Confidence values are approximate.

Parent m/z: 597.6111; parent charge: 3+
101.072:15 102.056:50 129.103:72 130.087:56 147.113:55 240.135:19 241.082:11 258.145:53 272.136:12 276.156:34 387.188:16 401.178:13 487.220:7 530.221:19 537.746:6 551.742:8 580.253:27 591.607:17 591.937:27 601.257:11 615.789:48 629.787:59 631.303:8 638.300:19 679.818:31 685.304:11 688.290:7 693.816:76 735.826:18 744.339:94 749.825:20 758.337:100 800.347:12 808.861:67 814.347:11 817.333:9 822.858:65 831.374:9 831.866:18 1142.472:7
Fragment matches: y1 147.113 | y2 276.156 | y11(2+) 631.303 | b2 272.136 | b3 401.178 | b4 530.221 | b5 601.257 | b6 688.290 | b7 817.333 | b8(2+) 487.220 | b9(2+) 551.742 | b10(2+) 580.253 | b11(2+) 629.787 | b12(2+) 693.816 | b13(2+) 758.337 | b14(2+) 822.858 | y1-H2O 129.103 | y1-NH3 130.087 | y2-H2O 258.145 | y3-H2O 387.188 | y14-H2O(2+) 808.861 | b10-NH3 1142.472 | b12-NH3(2+) 685.304 | b13-NH3(2+) 749.825 | b14-NH3(2+) 814.347 | p-H2O(3+) 591.607 | p-NH3(3+) 591.937 | Q immonium 101.072 | E immonium 102.056
Potential peptides:
1. RDEEASEREGVQEEK, almost certain
Formula: C70H115N23O32
Calculated mass: 1789.8078 Da
Mass error: +2.0 ppm
Bond coverage: 13 of 14
Observed mass: 1789.811 Da

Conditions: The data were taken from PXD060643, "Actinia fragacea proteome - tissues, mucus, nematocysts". The sample was obtained from Actinia fragacea. Experimental condition: extract: SDT buffer protein extract, trypsin digest. Protease used: trypsin. Instrument: Q Exactive HF, HCD.